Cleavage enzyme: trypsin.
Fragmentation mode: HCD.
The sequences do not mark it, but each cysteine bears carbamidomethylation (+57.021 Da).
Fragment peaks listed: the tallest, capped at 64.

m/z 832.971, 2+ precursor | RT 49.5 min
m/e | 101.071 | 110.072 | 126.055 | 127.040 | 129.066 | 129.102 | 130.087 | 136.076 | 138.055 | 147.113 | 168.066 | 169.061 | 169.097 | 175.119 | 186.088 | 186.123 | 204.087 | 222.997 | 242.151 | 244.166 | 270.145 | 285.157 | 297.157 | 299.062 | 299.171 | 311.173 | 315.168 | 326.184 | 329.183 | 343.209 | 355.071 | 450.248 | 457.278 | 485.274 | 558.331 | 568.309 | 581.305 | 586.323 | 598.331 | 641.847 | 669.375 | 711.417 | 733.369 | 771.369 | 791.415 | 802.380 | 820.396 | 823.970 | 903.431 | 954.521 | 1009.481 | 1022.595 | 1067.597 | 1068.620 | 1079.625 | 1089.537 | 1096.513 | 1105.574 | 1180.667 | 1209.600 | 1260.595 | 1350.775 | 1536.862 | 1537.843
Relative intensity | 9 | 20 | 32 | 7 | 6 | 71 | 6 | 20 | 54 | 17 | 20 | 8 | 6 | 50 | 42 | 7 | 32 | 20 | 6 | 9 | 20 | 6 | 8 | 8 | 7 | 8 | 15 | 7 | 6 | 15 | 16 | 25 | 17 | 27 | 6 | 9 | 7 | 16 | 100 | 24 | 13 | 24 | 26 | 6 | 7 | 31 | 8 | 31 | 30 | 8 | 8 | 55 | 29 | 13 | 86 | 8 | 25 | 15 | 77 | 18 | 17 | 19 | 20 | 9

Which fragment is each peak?
175.119 -> y(1) +R | 343.209 -> y(3) +PA | 598.331 -> y(6) +PGT | 711.417 -> y(7) +L | 1022.595 -> y(10) +PTL | 1079.625 -> y(11) +G | 1180.667 -> y(12) +T | 1350.775 -> y(14) +GL | 1536.862 -> y(16) +GQ(deam) | 186.123 -> b(2) +KG | 315.168 -> b(3) +Q(deam) | 485.274 -> b(5) +GL | 586.323 -> b(6) +T | 954.521 -> b(10) | 1067.597 -> b(11) +L | 326.184 -> y(3)-NH3 | 581.305 -> y(6)-NH3 | 169.097 -> b(2)-NH3 | 297.157 -> b(3)-H2O | 568.309 -> b(6)-H2O | 457.278 -> a(5) | 823.970 -> precursor-H2O^2 | 270.145 -> int(TPA) | 329.183 -> int(GLTG)

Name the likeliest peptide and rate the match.
  KGQ(deam)GLTGPTLLPGTPAR: 99%